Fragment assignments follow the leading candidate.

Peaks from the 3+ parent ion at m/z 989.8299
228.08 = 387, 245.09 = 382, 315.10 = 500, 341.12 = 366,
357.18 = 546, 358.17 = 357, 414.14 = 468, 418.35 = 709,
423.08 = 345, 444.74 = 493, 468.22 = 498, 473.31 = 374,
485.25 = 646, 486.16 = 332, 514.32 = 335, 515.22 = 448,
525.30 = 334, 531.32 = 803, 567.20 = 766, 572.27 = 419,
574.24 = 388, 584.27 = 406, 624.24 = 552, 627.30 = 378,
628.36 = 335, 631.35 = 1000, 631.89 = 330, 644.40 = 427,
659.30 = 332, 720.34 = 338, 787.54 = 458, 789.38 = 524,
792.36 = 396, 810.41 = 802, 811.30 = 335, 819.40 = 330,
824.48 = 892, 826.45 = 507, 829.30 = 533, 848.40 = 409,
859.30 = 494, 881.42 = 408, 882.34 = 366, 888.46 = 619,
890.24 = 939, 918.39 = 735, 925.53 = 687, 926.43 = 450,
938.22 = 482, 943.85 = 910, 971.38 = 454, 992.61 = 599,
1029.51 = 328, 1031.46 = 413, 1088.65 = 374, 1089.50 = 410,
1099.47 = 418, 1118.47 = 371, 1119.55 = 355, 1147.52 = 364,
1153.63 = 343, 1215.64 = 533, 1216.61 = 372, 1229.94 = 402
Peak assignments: y4 418.35 | y5 531.32 | y6 644.40 | y8 888.46 | y16++ 819.40 | b2 228.08 | b3 357.18 | b4 485.25 | b5 584.27 | b9 1029.51 | b21++ 1089.50
Assignment: QVEQVNEAMSITGGATAQYTPM(ox)LLGITK
Confidence in the match: probable, 90%
Modifications: oxidation on M22
Mass error: -1.7 ppm
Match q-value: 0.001
Precursor neutral mass: 2966.468 Da

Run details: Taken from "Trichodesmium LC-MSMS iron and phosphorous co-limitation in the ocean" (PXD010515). The material is from Trichodesmium erythraeum IMS101. Recorded for this sample: strain: IMS101. The peptides come from proteins digested with trypsin. Which instrument? Orbitrap Fusion. Expect fragment mass errors of up to 0.5 m/z.